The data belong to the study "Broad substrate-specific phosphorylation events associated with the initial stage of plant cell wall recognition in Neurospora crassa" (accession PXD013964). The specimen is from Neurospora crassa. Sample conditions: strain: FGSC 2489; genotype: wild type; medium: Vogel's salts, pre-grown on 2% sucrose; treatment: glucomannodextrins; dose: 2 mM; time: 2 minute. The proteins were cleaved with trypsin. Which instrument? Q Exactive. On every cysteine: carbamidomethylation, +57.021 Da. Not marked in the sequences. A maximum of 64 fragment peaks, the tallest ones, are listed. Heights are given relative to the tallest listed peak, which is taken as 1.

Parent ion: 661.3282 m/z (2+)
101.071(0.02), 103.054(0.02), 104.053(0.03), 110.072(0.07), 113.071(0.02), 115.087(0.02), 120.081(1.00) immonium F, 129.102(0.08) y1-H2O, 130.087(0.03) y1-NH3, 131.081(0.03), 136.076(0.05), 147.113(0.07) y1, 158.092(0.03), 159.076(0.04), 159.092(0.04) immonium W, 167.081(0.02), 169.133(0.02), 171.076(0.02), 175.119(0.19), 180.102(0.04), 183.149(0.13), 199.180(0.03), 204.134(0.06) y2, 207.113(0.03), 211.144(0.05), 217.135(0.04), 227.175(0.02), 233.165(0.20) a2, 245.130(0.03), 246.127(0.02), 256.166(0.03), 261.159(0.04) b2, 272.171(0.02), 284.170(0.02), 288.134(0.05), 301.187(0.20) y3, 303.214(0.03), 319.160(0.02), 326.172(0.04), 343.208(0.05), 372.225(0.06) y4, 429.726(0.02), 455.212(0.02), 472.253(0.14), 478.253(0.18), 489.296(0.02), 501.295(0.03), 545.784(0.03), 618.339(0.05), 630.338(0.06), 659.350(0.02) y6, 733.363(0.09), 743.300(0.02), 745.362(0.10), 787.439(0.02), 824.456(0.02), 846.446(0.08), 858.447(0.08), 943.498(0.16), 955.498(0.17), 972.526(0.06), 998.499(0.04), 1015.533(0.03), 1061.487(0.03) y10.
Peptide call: FLSGEETWAPGK
Chance of being right: 0.99
Could also be: none in contention
Mass error: +5.2 ppm | Bonds covered: 6 of 11 | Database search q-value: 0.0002 | Protein: Large ribosomal subunit protein uL23m (mrp20, Q7SA60) | Organism: Neurospora crassa | Residues the ladder does not order: F1-L2, S3-E6, T7-W8